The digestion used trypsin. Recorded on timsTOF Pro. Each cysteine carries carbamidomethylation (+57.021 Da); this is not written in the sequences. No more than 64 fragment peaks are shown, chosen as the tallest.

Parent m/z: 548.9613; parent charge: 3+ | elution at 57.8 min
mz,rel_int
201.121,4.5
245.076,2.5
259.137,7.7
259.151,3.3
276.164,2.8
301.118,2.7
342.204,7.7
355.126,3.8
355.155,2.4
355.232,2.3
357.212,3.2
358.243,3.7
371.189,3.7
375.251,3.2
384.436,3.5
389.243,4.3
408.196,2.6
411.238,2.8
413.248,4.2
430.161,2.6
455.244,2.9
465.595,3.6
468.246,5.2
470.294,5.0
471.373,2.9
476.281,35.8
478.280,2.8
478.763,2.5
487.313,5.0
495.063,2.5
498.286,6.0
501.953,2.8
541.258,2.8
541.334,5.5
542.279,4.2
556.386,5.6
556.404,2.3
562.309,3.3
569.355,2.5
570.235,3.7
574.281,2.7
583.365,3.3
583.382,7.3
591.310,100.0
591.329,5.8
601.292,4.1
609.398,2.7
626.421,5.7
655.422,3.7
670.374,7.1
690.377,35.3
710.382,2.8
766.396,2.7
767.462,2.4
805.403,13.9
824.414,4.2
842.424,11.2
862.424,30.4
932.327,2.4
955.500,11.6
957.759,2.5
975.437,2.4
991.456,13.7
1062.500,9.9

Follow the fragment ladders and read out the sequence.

Precursor (3+) at m/z 548.9613: neutral mass 1643.862 Da.

y series, read from the C-terminus, beginning at water plus a proton (19.018):
y2 276.164: +257.146 = perhaps E + K, or R + T (order unknown)
y3 389.243: +113.079 = L/I
y4 476.281: +87.038 = S
y5 591.310: +115.029 = D
y6 690.377: +99.067 = V
y7 805.403: +115.026 = D
y8 862.424: +57.021 = G
y9 991.456: +129.032 = E
y10 1062.500: +71.044 = A
Last y ion to MH+: 582.37 = an unread stretch

Stepping through the b ions from the N-terminus, beginning from a proton (1.007):
b? 357.212: +356.205 = an unread stretch
b? 470.294: +113.082 = L/I
b? 583.382: +113.088 = L/I
b? 955.500: +372.118 = an unread stretch

Together the steps give <356.205>LLAEGDVDSL<257.146>, with each open stretch written as its mass. L stands for leucine or isoleucine, which have the same mass.

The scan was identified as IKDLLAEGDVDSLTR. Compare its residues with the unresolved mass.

- IKD: calculated 356.206, observed 356.205
- TR: calculated 257.149, observed 257.146
Whole peptide: calculated 1643.873 Da, measured 1643.862.

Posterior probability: 99%
Explained peaks: [(591.310, "y5"), (476.281, "y4"), (690.377, "y6"), (862.424, "y8"), (805.403, "y7"), (991.456, "y9"), (955.500, "b9"), (1062.500, "y10"), (259.137, "y2-NH3"), (342.204, "int(DLL)"), (583.382, "b5"), (470.294, "b4"), (201.121, "int(SL)"), (389.243, "y3"), (371.189, "int(LAEG)"), (357.212, "b3"), (276.164, "y2"), (574.281, "y5-NH3"), (766.396, "y14++")]